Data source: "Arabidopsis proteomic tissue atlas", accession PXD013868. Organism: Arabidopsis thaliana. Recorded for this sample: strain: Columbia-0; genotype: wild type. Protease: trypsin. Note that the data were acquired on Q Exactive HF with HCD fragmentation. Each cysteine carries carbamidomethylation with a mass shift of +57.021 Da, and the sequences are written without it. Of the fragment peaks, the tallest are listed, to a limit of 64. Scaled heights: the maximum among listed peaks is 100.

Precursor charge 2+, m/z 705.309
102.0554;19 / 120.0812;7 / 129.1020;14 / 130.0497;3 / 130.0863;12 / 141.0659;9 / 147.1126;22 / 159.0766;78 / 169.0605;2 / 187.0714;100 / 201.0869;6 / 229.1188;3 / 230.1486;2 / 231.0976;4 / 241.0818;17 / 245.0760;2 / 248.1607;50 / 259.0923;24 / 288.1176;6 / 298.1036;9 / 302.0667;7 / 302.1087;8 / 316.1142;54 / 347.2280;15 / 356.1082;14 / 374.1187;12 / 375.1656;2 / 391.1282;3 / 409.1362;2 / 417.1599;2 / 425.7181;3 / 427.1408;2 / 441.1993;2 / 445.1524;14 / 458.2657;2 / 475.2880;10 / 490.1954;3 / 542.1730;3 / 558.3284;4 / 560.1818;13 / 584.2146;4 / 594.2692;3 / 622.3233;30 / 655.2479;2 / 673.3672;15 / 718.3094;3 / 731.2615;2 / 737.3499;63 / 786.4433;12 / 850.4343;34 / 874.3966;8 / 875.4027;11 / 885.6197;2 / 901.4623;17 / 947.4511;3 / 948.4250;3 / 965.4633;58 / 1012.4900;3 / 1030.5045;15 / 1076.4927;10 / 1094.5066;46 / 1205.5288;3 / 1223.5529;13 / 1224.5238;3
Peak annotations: y1 +K (147.1126), y2 +T (248.1607), y3 +V (347.2280), y4 +Q (475.2880), y5 +M[Oxidation] (622.3233), y6 +D (737.3499), y7 +L (850.4343), y7^2+ (425.7181), y8 +D (965.4633), y9 +E (1094.5066), y10 +E (1223.5529), b2 +DA (187.0714), b3 +E (316.1142), b4 +E (445.1524), b5 +D (560.1818), y1-H2O (129.1020), y1-NH3 (130.0863), y2-H2O (230.1486), y4-NH3 (458.2657), y5-CH4SO (558.3284), y8-CH4SO (901.4623), y8-H2O (947.4511), y8-NH3 (948.4250), y9-CH4SO (1030.5045), y9-H2O (1076.4927), y10-H2O (1205.5288), b2-H2O (169.0605), b3-H2O (298.1036), b4-H2O (427.1408), b5-H2O (542.1730), a2 (159.0766), a3 (288.1176), a4 (417.1599), int AE (201.0869), int DL (229.1188), int EE-CO (231.0976), int EE-H2O (241.0818), int ED (245.0760), int EE (259.0923), int EED-H2O (356.1082), int EED (374.1187), int DM[Oxidation]Q (391.1282), int DM[Oxidation]QV (490.1954), immonium E (102.0554)
Candidates, best first:
  DAEEDLDM[Oxidation]QVTK - 0.99
Calculated monoisotopic mass: 1408.6028 Da
Intensity explained: 88%